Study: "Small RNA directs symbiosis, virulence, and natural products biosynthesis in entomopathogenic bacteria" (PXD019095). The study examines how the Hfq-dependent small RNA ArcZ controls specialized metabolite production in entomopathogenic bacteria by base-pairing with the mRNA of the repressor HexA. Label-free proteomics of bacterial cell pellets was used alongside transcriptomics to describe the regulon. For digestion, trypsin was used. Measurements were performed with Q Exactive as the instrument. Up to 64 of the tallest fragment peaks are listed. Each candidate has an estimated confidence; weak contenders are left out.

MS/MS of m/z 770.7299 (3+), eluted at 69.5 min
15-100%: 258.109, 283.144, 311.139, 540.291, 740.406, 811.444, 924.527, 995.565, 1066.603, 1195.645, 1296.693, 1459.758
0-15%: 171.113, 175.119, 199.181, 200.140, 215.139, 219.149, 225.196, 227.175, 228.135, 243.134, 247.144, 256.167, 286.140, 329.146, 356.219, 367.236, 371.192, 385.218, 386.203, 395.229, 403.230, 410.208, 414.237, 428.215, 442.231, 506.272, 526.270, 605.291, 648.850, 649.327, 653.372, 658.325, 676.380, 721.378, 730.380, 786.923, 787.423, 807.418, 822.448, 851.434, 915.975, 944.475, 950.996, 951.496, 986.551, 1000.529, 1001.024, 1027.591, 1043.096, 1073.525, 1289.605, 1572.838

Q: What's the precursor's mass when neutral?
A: By the relation M = (m/z − 1.00728) × 3, M is 2309.168 Da.

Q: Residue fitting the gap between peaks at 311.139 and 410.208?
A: With a residue mass of 99.068, valine (V) matches the gap of 99.069.

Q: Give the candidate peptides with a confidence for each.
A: YFVADAALYTEAAIASLHQQK
How sure: firm

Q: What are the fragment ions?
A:
internal-VA 171.113
internal-FV-CO 219.149
internal-FV 247.144
internal-AAL 256.167
internal-ADA 258.109
a2 283.144
internal-VAD 286.140
b2 311.139
internal-ADAA 329.146
internal-DAAL 371.192
y3-H2O 385.218
y3-NH3 386.203
y3 403.230
b3 410.208
y4 540.291
y12²⁺ 648.850
y5 653.372
y13-H2O²⁺ 721.378
y13²⁺ 730.380
y6 740.406
y14²⁺ 786.923
y14²⁺ 13C 787.423
y7 811.444
y15²⁺ 822.448
b8 851.434
y8 924.527
y18²⁺ 950.996
y18²⁺ 13C 951.496
y9 995.565
y19²⁺ 1000.529
y19²⁺ 13C 1001.024
y10 1066.603
y11 1195.645
y12 1296.693
y13 1459.758
y14 1572.838

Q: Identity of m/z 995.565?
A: The identity of the m/z 995.565 peak is y9: the last 9 residues (AIASLHQQK), charge 1+.

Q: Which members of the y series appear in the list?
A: y3, y4, y5, y6, y7, y8, y9, y10, y11, y12, y13, y14, y15, y18 and y19.

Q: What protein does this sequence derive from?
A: IS1634-like element ISPlu4 family transposase (GPY51_00370, A0A6L9JH42), residues 216 to 236.

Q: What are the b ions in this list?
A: b2, b3 and b8.